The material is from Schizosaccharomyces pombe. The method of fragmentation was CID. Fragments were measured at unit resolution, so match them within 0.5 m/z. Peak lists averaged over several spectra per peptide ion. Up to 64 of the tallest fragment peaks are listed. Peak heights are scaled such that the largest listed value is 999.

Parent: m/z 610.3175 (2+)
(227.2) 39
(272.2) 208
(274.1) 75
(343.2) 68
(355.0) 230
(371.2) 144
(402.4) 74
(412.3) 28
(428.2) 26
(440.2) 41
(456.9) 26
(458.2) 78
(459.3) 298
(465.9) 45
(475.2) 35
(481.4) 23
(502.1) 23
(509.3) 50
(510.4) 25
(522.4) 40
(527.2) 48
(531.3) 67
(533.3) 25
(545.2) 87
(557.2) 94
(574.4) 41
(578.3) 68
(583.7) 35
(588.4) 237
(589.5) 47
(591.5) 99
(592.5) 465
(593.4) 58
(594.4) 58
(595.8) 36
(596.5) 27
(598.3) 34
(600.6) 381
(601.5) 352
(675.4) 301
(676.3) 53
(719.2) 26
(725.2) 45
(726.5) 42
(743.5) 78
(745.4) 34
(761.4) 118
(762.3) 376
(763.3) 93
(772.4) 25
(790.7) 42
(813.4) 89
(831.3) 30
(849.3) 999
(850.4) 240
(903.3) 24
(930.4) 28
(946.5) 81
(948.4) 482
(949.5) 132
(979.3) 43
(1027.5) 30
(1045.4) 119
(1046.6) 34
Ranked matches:
1. TGIVSSSEGQVR (firm)
Formula: C49H86N16O20 | Source protein: Mitochondrial escape protein 2 (yme2, O94689) | Taxon: Schizosaccharomyces pombe | Residues whose order the peaks leave open: T1-I3
Peak identities: y2 274.1, y3 402.4, y4 459.3, y5 588.4, y6 675.4, y7 762.3, y8 849.3, y9 948.4, b3 272.2, b4 371.2, b5 458.2, b6 545.2, b8 761.4, b10 946.5, b11 1045.4, y7-NH3 745.4, y8-H2O 831.3, y9-H2O 930.4, b5-H2O 440.2, b6-H2O 527.2, b11-H2O 1027.5, a4 343.2, y5 iso1 589.5, y6 iso1 676.3, y7 iso1 763.3, y8 iso1 850.4, y9 iso1 949.5, b11 iso1 1046.6